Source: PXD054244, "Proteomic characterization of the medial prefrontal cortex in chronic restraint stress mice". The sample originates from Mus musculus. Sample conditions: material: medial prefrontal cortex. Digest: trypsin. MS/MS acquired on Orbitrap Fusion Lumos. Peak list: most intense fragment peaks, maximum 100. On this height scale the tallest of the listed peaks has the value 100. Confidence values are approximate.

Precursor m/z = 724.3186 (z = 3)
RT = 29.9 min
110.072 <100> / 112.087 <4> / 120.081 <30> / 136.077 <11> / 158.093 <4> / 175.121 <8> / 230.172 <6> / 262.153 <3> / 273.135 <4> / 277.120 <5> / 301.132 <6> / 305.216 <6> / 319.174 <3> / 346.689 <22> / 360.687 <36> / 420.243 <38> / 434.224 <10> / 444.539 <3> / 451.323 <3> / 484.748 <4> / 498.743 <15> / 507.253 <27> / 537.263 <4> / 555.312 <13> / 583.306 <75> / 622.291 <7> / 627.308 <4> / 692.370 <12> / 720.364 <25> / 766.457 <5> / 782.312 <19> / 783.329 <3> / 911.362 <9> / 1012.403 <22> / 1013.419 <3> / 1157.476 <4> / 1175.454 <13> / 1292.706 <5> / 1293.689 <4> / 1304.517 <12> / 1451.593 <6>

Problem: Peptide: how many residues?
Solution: Length: 15 residues.

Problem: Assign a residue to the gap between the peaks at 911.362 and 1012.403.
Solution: The gap is 101.041, which matches threonine (T), residue mass 101.048.

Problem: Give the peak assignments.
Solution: 175.121 y1 +R; 262.153 y2 +S; 319.174 y3 +G; 507.253 y5 +ST; 622.291 y6 +D; 782.312 y7 +C[Carbamidomethyl]; 911.362 y8 +E; 1012.403 y9 +T; 1175.454 y10 +Y; 1304.517 y11 +E; 1451.593 y12 +F; 420.243 b1 +[TMTpro]-D; 583.306 b2 +Y; 720.364 b3 +H; 360.687 b3^2; 434.224 b4^2 +F; 498.743 b5^2 +E; 158.093 y1-NH3; 555.312 a2; 692.370 a3; 273.135 internal YH-CO; 277.120 internal FE; 301.132 internal YH; 110.072 Imm-H; 112.087 Imm-R-NH3; 120.081 Imm-F; 136.077 Imm-Y; 305.216 cleaved tag

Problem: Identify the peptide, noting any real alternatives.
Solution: [TMTpro]-DYHFEYTEC[Carbamidomethyl]DSTGSR
Probability: 0.99

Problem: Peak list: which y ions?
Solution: y1, y2, y3, y5, y6, y7, y8, y9, y10, y11 and y12.

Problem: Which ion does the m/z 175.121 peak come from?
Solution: You are looking at y1 at m/z 175.121, which corresponds to the last residue (R), charge 1+.

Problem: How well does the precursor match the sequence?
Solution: We calculate m/z 724.3151, so the error is +4.9 ppm.